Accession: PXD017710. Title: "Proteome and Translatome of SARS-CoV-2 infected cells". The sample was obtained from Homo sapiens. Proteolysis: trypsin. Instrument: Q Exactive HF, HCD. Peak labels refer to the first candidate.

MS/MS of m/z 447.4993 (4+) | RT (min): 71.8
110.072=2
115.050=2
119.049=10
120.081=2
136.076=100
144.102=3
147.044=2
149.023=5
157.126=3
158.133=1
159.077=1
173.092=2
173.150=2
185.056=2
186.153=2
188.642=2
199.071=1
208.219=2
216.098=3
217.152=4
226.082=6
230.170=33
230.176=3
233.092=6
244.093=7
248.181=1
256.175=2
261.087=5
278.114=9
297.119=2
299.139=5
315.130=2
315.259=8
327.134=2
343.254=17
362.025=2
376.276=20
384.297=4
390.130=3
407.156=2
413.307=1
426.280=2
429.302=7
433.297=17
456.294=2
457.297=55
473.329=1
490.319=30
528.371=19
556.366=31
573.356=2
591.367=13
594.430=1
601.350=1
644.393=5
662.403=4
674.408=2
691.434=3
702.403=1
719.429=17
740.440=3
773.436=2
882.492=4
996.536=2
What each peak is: y1 +K[+229.1629] = 376.276 | y1(2+) = 188.642 | y2 +G = 433.297 | y2(2+) = 217.152 | y3 +G = 490.319 | y4 +T = 591.367 | y5 +A = 662.403 | b1 +[+229.1629]-I = 343.254 | b2 +N = 457.297 | b3 +V = 556.366 | b4 +Y = 719.429 | b5 +Y = 882.492 | b6 +N = 996.536 | y4-H2O = 573.356 | y5-H2O = 644.393 | y6-H2O = 773.436 | b4-NH3 = 702.403 | a1 = 315.259 | a2 = 429.302 | a3 = 528.371 | a4 = 691.434 | int GG = 115.050 | int TG = 159.077 | int AT = 173.092 | int TGG = 216.098 | int NE-H2O = 226.082 | int NE = 244.093 | int YN = 278.114 | int NEA-H2O = 297.119 | int YY-CO = 299.139 | int NEA = 315.130 | int YY = 327.134 | int YNE = 407.156 | Imm-Y = 136.076 | intact tag = 230.170
Match: [+229.1629]-INVYYNEATGGK[+229.1629] [0.99]
Mods: a TMT 6/10/11-plex tag on the N-terminus and a TMT 6/10/11-plex tag on K12
Formula: C75[13C]8H129N17[15N]2O24
Theoretical neutral mass: 1785.9667 Da
Error: +0.8 ppm
Matched intensity: 85%
Backbone bonds with an ion: 11 of 11
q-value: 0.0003
Source protein: Tubulin beta-4B chain (TUBB4B, P68371)
Organism: Homo sapiens
Stretches of unproven order: none